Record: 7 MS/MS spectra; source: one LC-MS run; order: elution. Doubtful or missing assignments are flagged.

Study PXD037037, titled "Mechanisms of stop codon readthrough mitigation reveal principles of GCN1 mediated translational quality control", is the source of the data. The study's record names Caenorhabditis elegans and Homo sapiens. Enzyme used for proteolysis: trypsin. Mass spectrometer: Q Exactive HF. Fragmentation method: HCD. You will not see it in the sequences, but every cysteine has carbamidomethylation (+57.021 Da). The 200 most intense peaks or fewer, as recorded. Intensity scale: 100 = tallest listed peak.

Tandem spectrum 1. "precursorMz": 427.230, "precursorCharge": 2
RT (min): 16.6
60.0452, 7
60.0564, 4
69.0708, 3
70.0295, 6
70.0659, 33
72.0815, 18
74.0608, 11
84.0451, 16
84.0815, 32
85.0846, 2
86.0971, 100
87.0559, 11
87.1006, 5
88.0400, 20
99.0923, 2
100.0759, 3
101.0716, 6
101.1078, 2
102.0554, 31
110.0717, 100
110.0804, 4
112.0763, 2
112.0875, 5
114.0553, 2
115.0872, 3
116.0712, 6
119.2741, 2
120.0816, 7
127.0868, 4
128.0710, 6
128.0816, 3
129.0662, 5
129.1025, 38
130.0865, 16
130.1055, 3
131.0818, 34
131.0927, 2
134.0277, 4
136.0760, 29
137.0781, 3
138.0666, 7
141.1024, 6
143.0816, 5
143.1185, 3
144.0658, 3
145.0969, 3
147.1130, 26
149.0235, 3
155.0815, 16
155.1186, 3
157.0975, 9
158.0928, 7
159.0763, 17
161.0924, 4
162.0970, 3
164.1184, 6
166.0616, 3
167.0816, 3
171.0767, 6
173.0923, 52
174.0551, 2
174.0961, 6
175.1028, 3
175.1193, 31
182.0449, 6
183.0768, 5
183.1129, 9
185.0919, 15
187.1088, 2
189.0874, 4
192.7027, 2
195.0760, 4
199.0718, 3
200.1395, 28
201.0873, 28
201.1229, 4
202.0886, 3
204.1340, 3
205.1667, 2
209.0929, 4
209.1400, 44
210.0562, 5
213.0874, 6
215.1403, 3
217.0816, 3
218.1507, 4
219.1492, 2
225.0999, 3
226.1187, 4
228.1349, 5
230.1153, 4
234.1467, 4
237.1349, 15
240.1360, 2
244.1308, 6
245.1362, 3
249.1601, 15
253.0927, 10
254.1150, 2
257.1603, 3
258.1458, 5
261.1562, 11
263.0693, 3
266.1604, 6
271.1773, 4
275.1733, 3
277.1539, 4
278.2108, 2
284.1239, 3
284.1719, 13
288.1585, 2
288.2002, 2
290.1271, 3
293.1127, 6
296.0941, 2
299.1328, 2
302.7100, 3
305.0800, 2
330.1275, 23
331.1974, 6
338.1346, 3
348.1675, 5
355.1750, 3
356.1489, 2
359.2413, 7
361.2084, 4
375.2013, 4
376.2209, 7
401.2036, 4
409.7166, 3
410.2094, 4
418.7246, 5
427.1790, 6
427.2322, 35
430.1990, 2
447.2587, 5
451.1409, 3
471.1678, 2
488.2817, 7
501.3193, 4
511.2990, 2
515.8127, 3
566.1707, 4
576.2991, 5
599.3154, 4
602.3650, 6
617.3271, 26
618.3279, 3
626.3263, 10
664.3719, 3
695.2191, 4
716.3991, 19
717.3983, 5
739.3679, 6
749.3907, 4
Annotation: [(72.0815, "imm. V"), (84.0451, "imm. E-H2O"), (86.0971, "imm. L/I"), (87.1006, "imm. L/I M+1"), (102.0554, "imm. E"), (110.0717, "imm. H"), (112.0875, "imm. R-NH3"), (158.0928, "y1-NH3"), (175.1193, "y1"), (209.1400, "a2"), (237.1349, "b2"), (271.1773, "y2-NH3"), (288.2002, "y2"), (330.1275, "internal EEA"), (348.1675, "b3-H2O"), (359.2413, "y3"), (427.2322, "parent++"), (488.2817, "y4"), (599.3154, "y5-H2O"), (617.3271, "y5"), (618.3279, "y5 M+1"), (716.3991, "y6"), (717.3983, "y6 M+1")]
Top candidate: HVEEALR
Match probability: 0.85
Next best: something unlisted (0.15)

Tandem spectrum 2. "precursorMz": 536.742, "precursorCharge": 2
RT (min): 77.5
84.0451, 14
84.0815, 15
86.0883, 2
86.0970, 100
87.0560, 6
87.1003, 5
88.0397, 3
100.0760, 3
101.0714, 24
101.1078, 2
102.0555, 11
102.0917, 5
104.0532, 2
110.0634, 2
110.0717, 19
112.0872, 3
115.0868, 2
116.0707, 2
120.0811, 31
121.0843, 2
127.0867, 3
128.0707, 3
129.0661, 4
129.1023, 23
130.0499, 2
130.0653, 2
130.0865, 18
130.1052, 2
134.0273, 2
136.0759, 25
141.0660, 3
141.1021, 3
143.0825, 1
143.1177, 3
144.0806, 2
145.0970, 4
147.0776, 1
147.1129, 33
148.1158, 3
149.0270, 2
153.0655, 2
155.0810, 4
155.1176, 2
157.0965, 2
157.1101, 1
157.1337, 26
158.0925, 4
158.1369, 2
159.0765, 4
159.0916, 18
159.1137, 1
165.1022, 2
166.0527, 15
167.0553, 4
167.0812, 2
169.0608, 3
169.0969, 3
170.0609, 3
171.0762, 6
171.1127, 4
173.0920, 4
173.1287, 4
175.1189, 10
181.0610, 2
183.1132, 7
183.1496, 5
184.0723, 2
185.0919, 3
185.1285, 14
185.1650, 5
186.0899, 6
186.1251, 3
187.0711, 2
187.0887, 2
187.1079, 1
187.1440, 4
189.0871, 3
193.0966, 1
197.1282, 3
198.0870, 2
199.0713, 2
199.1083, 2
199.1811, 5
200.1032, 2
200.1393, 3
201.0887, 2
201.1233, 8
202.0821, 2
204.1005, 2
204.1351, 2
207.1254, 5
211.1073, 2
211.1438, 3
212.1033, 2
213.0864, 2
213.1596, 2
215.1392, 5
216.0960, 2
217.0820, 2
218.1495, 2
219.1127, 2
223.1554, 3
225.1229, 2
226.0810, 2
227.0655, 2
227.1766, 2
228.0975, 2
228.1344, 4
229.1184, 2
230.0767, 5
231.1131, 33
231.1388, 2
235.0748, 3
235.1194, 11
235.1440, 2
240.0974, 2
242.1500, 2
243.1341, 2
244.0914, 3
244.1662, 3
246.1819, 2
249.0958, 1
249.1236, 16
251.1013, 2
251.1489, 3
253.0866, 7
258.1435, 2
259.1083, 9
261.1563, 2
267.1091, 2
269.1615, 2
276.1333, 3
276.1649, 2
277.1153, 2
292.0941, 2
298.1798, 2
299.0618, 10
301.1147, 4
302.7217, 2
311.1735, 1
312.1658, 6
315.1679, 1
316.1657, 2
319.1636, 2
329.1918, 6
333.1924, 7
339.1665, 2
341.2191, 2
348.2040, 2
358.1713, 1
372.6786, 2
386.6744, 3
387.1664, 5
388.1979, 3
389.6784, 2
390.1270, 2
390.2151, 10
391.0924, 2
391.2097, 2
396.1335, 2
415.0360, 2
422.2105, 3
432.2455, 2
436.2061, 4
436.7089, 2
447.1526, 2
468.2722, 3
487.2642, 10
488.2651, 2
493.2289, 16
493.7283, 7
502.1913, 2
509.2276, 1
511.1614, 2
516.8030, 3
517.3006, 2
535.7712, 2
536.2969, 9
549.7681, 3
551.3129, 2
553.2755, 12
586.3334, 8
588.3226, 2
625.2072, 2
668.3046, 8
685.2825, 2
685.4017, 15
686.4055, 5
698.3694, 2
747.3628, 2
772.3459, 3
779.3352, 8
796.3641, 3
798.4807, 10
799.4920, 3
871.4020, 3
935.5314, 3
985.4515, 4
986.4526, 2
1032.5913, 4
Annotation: [(84.0451, "imm. E-H2O"), (84.0815, "imm. K-NH3"), (88.0397, "imm. D"), (101.0714, "imm. Q"), (101.1078, "imm. K"), (102.0555, "a1"), (120.0811, "imm. F"), (121.0843, "imm. F M+1"), (129.1023, "y1-H2O"), (130.0865, "y1-NH3"), (136.0759, "imm. Y"), (147.1129, "y1"), (148.1158, "y1 M+1"), (159.0916, "imm. W"), (249.1236, "a2"), (259.1083, "b2-H2O"), (277.1153, "b2"), (316.1657, "y2-NH3"), (333.1924, "y2"), (387.1664, "b3-H2O"), (389.6784, "y6-H2O++"), (390.2151, "y3"), (502.1913, "b4-H2O"), (553.2755, "y4"), (668.3046, "y5"), (779.3352, "y6-NH3"), (796.3641, "y6")]
Top candidate: EFQDYGWK
Match probability: 0.98

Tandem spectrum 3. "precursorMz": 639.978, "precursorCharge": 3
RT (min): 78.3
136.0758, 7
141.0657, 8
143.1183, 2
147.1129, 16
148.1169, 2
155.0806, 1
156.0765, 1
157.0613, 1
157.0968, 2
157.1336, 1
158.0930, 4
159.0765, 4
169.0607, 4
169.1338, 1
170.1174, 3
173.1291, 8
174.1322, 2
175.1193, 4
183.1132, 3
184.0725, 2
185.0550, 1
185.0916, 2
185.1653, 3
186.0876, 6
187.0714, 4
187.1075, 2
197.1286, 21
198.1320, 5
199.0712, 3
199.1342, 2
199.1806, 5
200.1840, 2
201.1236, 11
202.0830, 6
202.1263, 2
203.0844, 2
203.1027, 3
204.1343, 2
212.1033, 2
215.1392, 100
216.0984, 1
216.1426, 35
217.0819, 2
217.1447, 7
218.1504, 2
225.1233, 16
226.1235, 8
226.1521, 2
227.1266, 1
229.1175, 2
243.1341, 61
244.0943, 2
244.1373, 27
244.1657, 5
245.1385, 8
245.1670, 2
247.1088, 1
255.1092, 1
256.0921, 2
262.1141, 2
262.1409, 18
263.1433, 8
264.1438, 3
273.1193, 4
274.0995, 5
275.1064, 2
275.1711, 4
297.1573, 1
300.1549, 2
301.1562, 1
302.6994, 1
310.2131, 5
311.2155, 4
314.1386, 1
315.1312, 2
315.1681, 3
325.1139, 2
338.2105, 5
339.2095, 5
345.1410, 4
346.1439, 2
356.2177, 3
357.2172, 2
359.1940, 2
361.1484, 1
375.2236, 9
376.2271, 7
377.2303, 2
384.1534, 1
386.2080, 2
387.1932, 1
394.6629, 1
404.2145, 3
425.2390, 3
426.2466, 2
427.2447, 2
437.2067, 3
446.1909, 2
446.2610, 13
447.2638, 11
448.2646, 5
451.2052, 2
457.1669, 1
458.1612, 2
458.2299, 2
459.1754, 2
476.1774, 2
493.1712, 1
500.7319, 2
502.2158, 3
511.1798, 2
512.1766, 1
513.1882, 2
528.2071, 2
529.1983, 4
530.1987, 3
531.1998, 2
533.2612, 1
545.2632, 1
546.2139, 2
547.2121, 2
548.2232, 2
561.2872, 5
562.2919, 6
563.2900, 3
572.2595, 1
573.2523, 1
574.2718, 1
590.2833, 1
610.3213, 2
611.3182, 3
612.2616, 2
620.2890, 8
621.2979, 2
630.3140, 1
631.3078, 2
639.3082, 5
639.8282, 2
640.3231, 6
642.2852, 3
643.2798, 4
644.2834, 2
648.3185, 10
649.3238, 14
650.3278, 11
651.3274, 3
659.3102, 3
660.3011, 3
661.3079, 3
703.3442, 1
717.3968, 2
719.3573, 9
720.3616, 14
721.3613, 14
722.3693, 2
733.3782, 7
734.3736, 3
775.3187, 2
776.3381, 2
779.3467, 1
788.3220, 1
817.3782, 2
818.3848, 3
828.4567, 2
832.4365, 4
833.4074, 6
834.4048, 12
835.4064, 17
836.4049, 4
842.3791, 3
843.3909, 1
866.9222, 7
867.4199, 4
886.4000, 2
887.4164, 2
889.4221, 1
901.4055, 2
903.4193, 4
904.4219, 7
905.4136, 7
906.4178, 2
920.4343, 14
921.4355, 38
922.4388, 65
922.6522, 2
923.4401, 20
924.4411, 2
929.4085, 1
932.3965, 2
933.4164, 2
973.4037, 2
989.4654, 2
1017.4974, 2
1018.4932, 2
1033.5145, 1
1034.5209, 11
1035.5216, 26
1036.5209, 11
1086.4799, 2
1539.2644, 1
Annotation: [(147.1129, "y1"), (148.1169, "y1 M+1"), (158.0930, "a2"), (169.0607, "b2-NH3"), (186.0876, "b2"), (201.1236, "y2-NH3"), (202.1263, "y2-NH3 M+1"), (275.1711, "y3"), (386.2080, "y4-H2O"), (387.1932, "y4-NH3"), (404.2145, "y4"), (533.2612, "y5"), (620.2890, "y6"), (621.2979, "y6 M+1"), (733.3782, "y7"), (818.3848, "y14++"), (832.4365, "y8"), (842.3791, "b15-NH3++"), (866.9222, "y15++"), (867.4199, "y15++ M+1"), (886.4000, "b16++"), (973.4037, "b8"), (1086.4799, "b9")]
Top candidate: ANPNRCEMLVISEEGAK
Match probability: 0.90

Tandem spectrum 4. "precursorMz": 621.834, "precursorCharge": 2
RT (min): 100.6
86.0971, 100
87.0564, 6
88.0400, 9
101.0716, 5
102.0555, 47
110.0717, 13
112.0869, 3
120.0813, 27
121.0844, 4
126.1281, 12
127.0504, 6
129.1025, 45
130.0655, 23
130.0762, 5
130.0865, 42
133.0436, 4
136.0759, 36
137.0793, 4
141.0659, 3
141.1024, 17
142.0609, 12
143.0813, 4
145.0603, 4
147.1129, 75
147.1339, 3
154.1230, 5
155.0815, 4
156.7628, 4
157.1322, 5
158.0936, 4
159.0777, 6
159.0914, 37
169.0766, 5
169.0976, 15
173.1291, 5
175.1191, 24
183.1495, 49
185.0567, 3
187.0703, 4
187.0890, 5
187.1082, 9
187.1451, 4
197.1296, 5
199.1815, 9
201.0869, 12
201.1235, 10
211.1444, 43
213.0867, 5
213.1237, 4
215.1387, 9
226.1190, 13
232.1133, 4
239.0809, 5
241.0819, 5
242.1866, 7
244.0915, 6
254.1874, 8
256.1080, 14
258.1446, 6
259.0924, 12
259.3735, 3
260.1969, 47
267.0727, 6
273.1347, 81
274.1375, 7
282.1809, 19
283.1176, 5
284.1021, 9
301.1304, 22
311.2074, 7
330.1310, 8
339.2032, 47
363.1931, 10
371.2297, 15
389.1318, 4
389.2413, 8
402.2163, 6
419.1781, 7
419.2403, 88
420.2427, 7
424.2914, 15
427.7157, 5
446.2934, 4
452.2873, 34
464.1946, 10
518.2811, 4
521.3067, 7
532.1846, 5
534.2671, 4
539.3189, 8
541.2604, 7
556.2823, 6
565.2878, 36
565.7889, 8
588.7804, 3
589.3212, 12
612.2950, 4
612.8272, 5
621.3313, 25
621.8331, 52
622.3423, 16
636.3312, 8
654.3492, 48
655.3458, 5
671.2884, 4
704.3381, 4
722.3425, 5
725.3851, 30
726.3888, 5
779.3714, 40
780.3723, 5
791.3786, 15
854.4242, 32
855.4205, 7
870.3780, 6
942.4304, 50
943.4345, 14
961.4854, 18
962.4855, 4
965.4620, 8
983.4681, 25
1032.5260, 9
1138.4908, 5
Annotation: [(86.0971, "imm. L/I"), (88.0400, "imm. D"), (102.0555, "imm. E"), (129.1025, "y1-H2O"), (130.0865, "y1-NH3"), (147.1129, "y1"), (226.1190, "b2-H2O"), (242.1866, "y2-H2O"), (260.1969, "y2"), (363.1931, "b7++"), (371.2297, "y3-H2O"), (389.2413, "y3"), (427.7157, "b8++"), (518.2811, "y4"), (612.8272, "parent-H2O++"), (621.8331, "parent++"), (725.3851, "b7"), (726.3888, "b7 M+1"), (854.4242, "b8"), (855.4205, "b8 M+1"), (965.4620, "b9-H2O"), (983.4681, "b9")]
Top candidate: KDGLVDPEEIK
Match probability: 0.35
Next best: something unlisted (0.65)

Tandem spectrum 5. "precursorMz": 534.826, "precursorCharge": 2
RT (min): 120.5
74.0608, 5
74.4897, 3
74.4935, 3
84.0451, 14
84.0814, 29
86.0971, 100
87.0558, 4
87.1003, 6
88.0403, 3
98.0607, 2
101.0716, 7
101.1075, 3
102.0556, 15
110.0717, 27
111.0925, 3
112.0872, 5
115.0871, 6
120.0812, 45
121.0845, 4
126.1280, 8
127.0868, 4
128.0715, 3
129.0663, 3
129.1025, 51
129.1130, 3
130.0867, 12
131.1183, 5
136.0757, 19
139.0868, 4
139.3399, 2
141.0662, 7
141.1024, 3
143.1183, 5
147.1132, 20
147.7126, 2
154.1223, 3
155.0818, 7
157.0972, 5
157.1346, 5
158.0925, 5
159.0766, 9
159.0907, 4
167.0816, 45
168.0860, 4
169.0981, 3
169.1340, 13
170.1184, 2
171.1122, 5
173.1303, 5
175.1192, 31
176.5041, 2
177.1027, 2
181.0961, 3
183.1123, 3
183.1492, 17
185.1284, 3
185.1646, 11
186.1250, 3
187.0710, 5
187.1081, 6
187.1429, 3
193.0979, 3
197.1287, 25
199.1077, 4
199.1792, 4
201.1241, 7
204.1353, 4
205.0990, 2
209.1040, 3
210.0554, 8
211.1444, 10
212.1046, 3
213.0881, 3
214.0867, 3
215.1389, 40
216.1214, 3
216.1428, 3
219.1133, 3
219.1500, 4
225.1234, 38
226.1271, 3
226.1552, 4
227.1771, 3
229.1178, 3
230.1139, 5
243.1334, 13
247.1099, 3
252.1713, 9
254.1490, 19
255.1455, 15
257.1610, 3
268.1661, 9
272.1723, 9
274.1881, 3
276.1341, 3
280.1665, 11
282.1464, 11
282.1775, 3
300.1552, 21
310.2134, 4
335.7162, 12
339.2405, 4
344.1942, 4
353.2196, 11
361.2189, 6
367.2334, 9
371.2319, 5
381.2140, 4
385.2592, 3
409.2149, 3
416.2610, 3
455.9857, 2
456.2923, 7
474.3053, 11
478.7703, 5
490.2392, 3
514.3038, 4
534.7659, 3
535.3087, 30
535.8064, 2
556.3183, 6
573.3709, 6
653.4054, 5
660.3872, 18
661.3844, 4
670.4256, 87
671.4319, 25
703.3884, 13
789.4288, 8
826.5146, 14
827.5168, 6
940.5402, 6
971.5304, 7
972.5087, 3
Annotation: [(84.0451, "imm. E-H2O"), (86.0971, "imm. L/I"), (87.1003, "imm. L/I M+1"), (102.0556, "a1"), (112.0872, "imm. R-NH3"), (129.1130, "imm. R"), (158.0925, "y1-NH3"), (175.1192, "y1"), (215.1389, "a2"), (216.1428, "a2 M+1"), (225.1234, "b2-H2O"), (226.1271, "b2-H2O M+1"), (243.1334, "b2"), (254.1490, "internal GVP"), (257.1610, "y2-NH3"), (274.1881, "y2"), (282.1464, "b3-H2O"), (300.1552, "b3"), (310.2134, "internal PVL"), (335.7162, "y6++"), (344.1942, "y3-NH3"), (353.2196, "internal GVPV"), (361.2189, "y3"), (367.2334, "internal LGVP"), (381.2140, "b4-H2O"), (456.2923, "y4-H2O"), (474.3053, "y4"), (573.3709, "y5"), (653.4054, "y6-NH3"), (670.4256, "y6"), (671.4319, "y6 M+1"), (826.5146, "y8"), (827.5168, "y8 M+1")]
Top candidate: ELGVPVLSVR
Match probability: 0.99

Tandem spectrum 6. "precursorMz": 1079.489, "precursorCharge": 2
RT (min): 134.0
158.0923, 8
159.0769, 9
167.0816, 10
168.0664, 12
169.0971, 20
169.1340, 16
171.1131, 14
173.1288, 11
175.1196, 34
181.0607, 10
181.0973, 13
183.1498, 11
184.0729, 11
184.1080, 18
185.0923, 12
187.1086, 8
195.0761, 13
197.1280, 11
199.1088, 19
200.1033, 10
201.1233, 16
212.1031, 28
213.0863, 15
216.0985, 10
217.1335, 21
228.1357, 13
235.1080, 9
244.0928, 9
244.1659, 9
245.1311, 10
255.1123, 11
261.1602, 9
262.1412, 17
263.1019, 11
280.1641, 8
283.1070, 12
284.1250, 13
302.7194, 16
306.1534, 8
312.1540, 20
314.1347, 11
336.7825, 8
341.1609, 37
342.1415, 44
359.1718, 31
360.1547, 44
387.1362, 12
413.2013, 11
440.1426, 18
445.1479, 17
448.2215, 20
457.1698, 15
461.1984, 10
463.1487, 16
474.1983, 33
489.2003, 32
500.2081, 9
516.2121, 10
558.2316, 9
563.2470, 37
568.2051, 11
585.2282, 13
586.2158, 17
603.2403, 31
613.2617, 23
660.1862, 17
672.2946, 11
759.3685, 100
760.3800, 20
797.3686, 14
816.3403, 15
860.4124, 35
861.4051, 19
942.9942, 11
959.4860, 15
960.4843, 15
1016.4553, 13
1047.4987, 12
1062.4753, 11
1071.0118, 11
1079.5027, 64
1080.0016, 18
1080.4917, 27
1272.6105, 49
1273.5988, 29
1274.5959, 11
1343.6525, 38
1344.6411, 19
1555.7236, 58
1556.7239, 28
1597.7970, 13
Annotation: [(169.0971, "internal AP"), (169.1340, "internal PV-CO"), (171.1131, "internal PT-CO"), (173.1288, "internal VT-CO"), (181.0973, "internal PT-H2O"), (184.1080, "a2"), (185.0923, "internal PD-CO"), (195.0761, "b2-NH3"), (197.1280, "internal PV"), (199.1088, "internal PT"), (201.1233, "internal VT"), (212.1031, "b2"), (213.0863, "internal PD"), (217.1335, "internal PF-CO"), (235.1080, "internal FD-CO"), (245.1311, "internal PF"), (262.1412, "y2"), (263.1019, "internal FD"), (284.1250, "internal PDA"), (312.1540, "internal PVD"), (314.1347, "internal PTD"), (341.1609, "b3-H2O"), (342.1415, "b3-NH3"), (359.1718, "b3"), (360.1547, "internal PFD"), (413.2013, "internal PTDV"), (448.2215, "y3"), (457.1698, "b4-NH3"), (474.1983, "b4"), (489.2003, "internal PFDE"), (516.2121, "internal VDWD"), (563.2470, "y4"), (585.2282, "b5-H2O"), (586.2158, "b5-NH3"), (603.2403, "b5"), (613.2617, "internal PVDWD"), (759.3685, "y6"), (860.4124, "y7"), (959.4860, "y8"), (960.4843, "y8 M+1"), (1272.6105, "y11"), (1343.6525, "y12"), (1555.7236, "y14"), (1556.7239, "y14 M+1")]
Top candidate: NPFDEPDAPTDVTPVDWDK
Match probability: 0.99

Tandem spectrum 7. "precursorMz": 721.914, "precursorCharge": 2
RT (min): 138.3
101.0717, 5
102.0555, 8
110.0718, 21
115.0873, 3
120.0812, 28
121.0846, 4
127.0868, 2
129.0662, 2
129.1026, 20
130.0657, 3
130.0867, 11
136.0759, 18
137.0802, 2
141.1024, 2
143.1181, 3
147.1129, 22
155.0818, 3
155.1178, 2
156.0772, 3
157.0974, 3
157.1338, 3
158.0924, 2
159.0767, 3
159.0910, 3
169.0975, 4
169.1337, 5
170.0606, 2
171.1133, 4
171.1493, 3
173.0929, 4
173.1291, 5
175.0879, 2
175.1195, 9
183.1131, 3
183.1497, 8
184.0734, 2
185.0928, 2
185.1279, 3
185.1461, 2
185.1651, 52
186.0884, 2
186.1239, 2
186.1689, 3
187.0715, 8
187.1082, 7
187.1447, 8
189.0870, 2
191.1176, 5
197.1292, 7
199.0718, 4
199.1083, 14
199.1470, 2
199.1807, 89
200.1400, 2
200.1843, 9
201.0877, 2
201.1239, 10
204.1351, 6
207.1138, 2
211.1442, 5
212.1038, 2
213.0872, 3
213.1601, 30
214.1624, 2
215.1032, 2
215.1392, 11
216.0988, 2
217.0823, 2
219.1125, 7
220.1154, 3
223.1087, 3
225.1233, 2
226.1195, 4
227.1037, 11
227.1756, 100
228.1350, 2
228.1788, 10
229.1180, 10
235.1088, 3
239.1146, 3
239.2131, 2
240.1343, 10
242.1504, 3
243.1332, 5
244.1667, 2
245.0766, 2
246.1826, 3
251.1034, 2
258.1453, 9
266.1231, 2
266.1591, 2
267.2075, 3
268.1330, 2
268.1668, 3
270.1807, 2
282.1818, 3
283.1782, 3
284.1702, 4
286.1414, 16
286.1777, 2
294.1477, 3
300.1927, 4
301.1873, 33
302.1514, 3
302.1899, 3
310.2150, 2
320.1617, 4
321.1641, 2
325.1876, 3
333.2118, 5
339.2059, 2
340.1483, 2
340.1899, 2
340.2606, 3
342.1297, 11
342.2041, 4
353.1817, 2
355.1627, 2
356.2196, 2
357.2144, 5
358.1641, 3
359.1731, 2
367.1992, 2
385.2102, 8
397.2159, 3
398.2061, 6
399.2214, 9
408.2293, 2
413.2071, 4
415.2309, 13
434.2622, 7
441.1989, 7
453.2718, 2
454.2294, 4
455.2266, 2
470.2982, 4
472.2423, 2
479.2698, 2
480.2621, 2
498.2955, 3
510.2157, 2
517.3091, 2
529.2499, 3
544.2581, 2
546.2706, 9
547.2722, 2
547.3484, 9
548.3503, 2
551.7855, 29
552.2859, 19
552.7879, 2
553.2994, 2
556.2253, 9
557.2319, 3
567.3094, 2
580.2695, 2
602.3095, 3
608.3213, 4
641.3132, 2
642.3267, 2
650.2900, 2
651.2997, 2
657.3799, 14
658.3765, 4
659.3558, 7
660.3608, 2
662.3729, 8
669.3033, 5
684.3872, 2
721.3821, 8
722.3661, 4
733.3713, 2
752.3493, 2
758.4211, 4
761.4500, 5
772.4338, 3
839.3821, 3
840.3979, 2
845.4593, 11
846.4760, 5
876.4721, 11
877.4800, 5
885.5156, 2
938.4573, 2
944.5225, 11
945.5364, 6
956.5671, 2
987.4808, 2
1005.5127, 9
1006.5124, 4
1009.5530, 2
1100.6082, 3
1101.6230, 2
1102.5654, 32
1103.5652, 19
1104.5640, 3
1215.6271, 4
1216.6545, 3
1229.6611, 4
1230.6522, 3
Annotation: none made
Top candidate: no confident match